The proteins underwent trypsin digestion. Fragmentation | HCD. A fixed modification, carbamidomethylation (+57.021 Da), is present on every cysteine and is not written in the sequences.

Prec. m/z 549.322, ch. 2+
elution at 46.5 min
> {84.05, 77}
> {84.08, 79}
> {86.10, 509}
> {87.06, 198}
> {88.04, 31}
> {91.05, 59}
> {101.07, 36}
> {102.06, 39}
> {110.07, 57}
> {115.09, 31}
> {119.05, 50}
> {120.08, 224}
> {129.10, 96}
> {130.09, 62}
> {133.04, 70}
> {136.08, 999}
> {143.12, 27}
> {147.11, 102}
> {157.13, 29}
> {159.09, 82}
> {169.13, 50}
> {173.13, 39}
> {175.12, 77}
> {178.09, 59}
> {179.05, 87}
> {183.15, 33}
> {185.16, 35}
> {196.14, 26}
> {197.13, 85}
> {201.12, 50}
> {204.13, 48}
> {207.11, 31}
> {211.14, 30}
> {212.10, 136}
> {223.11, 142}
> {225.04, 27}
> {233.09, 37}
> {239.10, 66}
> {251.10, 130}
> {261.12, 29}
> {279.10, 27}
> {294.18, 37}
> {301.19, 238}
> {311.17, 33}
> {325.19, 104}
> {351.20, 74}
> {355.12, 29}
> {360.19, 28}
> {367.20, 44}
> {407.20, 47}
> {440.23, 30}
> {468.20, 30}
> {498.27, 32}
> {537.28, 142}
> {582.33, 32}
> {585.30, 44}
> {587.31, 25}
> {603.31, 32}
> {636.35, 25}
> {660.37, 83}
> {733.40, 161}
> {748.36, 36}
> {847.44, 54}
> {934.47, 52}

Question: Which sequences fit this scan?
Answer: LPNLPYVPGK (confidence 98%)

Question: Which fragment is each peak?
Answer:
| m/z | ion |
|---|---|
| 84.08 | imm(K-17) |
| 86.10 | imm(L/I) |
| 87.06 | imm(N) |
| 129.10 | y1-18 |
| 130.09 | y1-17 |
| 136.08 | imm(Y) |
| 147.11 | y1 |
| 169.13 | int VP-28 |
| 183.15 | a2 |
| 197.13 | int VP |
| 204.13 | y2 |
| 211.14 | b2 |
| 212.10 | int PN |
| 261.12 | int PY |
| 301.19 | y3 |
| 325.19 | b3 |
| 360.19 | int PYV |
| 585.30 | int PNLPY |
| 660.37 | y6 |
Probably co-isolated: YSNPVWGFK/2 at m/z 549.28, with b2 251.10, y2 294.18, y3 351.20, y4 537.28, y5 636.35, y6 733.40, y7 847.44, y8 934.47